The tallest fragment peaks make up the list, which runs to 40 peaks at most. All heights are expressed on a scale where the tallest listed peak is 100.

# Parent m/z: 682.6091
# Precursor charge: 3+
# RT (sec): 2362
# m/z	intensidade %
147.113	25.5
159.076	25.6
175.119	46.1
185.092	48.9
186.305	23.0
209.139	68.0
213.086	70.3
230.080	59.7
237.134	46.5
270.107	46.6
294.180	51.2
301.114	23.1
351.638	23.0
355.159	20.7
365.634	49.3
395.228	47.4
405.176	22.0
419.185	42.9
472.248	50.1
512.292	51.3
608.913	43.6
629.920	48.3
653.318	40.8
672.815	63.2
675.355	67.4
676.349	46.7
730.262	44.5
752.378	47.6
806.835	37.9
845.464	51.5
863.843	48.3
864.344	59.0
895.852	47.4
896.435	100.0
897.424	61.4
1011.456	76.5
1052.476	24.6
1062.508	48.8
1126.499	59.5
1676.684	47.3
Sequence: GTPDGYC(cam)HM(ox)N(deam)GYGSHTFK
Estimated probability: 85%
Close rivals: something else, 15%
Modifications: carbamidomethylation on C7, oxidation on M9 and deamidation on N10; Chemical formula: C87H120N24O30S2; Calculated mass: 2044.8044 Da; Backbone bonds with an ion: 8 of 17; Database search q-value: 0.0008; Taxon: Drosophila melanogaster
Ions assigned: 147.113 [y1]; 294.180 [y2]; 395.228 [y3]; 676.349 [y6]; 896.435 [y8]; 1011.456 [y9]; 895.852 [y15++]; 629.920 [y16+++]; 159.076 [b2]; 270.107 [internal PDG]; 730.262 [internal PDGYC(cam)H]

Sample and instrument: The sample derives from Drosophila melanogaster. Experimental condition: material: flight muscle. The proteins underwent trypsin digestion. Acquisition: HCD on Q Exactive HF.